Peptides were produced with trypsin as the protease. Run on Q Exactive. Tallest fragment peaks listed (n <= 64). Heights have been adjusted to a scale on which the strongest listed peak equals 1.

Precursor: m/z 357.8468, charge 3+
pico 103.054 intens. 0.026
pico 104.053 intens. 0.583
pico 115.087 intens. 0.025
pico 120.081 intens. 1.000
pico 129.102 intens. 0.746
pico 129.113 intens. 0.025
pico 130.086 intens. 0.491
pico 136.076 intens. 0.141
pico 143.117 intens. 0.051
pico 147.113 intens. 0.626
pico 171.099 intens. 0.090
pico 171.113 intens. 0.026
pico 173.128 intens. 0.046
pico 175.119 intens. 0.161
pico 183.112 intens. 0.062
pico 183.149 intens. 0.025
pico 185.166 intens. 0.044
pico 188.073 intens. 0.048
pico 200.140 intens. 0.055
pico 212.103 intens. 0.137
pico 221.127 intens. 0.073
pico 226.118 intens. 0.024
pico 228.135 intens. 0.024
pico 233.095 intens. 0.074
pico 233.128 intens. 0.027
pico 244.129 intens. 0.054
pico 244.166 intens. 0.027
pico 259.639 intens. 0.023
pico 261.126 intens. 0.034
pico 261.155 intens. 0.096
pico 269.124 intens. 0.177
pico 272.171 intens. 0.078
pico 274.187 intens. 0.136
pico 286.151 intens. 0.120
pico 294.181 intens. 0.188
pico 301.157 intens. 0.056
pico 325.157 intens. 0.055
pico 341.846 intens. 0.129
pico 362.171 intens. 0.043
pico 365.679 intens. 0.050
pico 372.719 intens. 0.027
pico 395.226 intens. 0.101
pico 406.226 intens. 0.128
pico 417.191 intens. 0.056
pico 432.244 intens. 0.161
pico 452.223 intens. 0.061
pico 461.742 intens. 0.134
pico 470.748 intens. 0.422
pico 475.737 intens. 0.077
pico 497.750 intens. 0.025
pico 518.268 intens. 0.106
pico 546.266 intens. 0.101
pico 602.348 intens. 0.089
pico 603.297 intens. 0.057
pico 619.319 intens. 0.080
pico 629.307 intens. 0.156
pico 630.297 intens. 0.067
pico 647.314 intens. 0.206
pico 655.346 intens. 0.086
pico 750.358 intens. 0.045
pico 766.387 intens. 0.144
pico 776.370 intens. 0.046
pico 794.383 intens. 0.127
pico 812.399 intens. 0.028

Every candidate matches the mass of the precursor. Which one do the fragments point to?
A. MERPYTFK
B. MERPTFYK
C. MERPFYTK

Answer: A

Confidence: 99%
Explained peaks: immonium F (120.081); y_1-H2O (129.102); y_1 (147.113); immonium M (104.053); y_1-NH3 (130.086); y_7++ (470.748); y_2 (294.181); immonium Y (136.076); y_7-H2O++ (461.742); y_6++ (406.226); internal ER (286.151); internal RPYT (518.268); internal ERPY (546.266); y_3 (395.226); y_5 (655.346); a_2 (233.095); b_3 (417.191); internal PYT (362.171); immonium R (129.113)